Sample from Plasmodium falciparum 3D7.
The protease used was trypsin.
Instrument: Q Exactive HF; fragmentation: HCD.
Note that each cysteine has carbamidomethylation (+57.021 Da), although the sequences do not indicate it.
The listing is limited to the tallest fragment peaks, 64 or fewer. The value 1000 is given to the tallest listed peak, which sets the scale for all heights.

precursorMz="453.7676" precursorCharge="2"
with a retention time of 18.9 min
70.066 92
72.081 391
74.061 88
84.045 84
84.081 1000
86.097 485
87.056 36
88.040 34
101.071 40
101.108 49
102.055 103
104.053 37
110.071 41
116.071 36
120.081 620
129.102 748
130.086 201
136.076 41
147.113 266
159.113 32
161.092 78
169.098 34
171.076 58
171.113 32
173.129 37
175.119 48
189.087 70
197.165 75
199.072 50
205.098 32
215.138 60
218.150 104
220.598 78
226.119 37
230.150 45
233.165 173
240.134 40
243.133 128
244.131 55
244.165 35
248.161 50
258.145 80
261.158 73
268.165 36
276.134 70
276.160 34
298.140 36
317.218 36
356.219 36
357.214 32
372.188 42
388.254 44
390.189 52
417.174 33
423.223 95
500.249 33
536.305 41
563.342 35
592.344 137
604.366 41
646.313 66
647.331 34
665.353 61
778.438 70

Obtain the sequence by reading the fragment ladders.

The precursor sits at m/z 453.7676 with charge 2+, so the neutral mass is 905.521 Da.

Here is the y series, read from the C-terminus and starting from water plus a proton (19.018):
y1 147.113: +128.095 = K
y2 276.160: +129.047 = E
y3 423.223: +147.063 = F
y4 536.305: +113.082 = L/I
y5 665.353: +129.048 = E
y6 778.438: +113.085 = L/I
Subtract the last y ion from the whole peptide (MH+): 128.09 = K

Peptide match KLEIFEK; calc. mass 905.522 Da. Note that the steps do not separate L from I.

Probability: 0.99
Assignments: imm. E-H2O 84.045 | imm. K-NH3 84.081 | imm. L/I 86.097 | a1 101.108 | imm. E 102.055 | imm. F 120.081 | y1-H2O 129.102 | y1-NH3 130.086 | y1 147.113 | y2-H2O 258.145 | y2 276.160 | internal-LEI 356.219 | y3 423.223 | y4 536.305 | y5-H2O 647.331 | y5 665.353 | y6 778.438